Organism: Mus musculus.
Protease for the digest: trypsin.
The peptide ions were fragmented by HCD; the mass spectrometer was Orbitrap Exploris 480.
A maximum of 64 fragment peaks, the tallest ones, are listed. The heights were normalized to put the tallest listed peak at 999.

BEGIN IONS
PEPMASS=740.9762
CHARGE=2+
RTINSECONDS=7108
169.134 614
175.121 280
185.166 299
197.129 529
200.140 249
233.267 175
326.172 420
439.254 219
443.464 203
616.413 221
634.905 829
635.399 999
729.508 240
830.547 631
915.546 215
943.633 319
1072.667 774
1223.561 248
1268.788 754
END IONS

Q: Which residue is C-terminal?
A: Arginine, R.

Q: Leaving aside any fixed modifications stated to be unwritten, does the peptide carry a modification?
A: None.

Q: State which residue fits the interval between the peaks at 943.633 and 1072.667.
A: The step is 129.034; glutamate (E) has residue mass 129.043 and matches it.

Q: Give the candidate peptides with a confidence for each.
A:
1. IVPVEITISLLKR (0.99)

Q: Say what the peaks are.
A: int(VP-CO) = 169.134, y1 = 175.121, a2 = 185.166, int(VP) = 197.129, int(PVE) = 326.172, int(PVEI) = 439.254, y5 = 616.413, y11++ = 634.905, y6 = 729.508, y7 = 830.547, y8 = 943.633, y9 = 1072.667, y11 = 1268.788

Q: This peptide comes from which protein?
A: UMP-CMP kinase (Cmpk1, Q9DBP5), residues 62 to 74.